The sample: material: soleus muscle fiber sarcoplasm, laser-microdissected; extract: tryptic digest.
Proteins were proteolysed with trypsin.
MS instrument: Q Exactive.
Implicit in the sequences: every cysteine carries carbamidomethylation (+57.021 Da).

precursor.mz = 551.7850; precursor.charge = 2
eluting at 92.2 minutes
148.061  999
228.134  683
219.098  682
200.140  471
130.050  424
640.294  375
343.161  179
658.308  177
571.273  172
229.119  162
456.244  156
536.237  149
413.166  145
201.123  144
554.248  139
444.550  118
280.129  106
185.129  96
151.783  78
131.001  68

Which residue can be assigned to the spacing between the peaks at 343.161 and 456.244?
The interval measures 113.083 and matches leucine or isoleucine (L/I), residue mass 113.084.

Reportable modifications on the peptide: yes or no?
Negative.

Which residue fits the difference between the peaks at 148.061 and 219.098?
Peak-to-peak difference 71.037; matches alanine (A), residue mass 71.037.

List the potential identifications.
NLDLDSIIAE
Chance of being right: 99%

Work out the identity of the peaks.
{"y1": 148.06, "b2": 228.13, "y2": 219.10, "a2": 200.14, "y1-H2O": 130.05, "b6-H2O": 640.29, "b3": 343.16, "b6": 658.31, "b5": 571.27, "internal LD": 229.12, "b4": 456.24, "internal SI": 201.12, "b5-NH3": 554.25, "internal IA": 185.13}

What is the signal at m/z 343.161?
Identity of m/z 343.161: b3 - the first 3 residues (NLD), charge 1+.

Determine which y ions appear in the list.
y1 and y2.

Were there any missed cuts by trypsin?
Count: 0.

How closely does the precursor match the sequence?
Using the theoretical m/z of 551.7850, one obtains an error of +0.1 ppm.